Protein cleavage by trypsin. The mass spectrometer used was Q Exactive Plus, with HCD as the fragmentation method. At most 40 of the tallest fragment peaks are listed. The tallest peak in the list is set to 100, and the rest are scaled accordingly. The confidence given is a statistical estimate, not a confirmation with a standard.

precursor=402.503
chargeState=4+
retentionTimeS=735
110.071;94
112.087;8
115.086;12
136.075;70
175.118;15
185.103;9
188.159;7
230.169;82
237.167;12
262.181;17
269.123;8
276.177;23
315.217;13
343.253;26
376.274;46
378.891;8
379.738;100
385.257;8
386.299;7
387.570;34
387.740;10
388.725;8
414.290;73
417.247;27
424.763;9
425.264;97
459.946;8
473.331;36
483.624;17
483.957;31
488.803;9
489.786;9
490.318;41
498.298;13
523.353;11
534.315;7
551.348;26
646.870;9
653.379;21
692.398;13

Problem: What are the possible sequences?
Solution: [TMT6plex]-K[TMT6plex]FDERPK[TMT6plex] [high, 95%]

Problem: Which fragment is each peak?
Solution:
112.087 imm(R-NH3)
230.169 cleaved tag
237.167 y2^2
315.217 y3^2
376.274 y1
378.891 b5^3
379.738 y4^2
425.264 b3^2
473.331 y2
489.786 b4^2

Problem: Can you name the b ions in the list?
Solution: b3, b4 and b5.